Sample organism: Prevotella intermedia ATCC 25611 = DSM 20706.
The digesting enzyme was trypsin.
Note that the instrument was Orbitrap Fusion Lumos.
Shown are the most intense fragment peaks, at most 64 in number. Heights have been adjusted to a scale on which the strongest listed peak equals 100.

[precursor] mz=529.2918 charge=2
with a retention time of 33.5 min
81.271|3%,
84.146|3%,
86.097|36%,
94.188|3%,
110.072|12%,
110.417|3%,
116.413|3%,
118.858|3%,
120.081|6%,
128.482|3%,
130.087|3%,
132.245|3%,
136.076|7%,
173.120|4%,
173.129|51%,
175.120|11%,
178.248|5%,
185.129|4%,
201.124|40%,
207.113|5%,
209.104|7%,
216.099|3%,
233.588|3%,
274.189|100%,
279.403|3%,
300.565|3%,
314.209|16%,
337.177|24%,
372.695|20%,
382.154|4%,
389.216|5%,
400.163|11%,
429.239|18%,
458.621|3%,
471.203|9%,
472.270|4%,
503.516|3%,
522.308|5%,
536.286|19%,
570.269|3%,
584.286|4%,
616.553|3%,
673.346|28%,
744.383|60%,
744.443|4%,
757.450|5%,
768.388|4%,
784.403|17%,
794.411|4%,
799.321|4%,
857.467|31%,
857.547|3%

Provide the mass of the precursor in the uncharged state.
Neutral mass = 2 × (m/z − 1.00728) = 1056.569 Da.

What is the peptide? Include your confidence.
1. SLIAHFDVR (almost certain)

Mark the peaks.
175.120  y1
274.189  y2
389.216  y3
536.286  y4
673.346  y5
337.177  y5 2+
744.383  y6
372.695  y6 2+
857.467  y7
429.239  y7 2+
201.124  b2
314.209  b3
522.308  b5
784.403  b7
173.129  a2
185.129  int(IA)
209.104  int(AH)
400.163  int(HFD)
471.203  int(AHFD)
86.097  imm(L/I)
110.072  imm(H)
120.081  imm(F)

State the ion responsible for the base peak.
That's y2 at m/z 274.189, in other words the last 2 residues (VR), charge 1+.

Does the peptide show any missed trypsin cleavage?
No missed cleavages.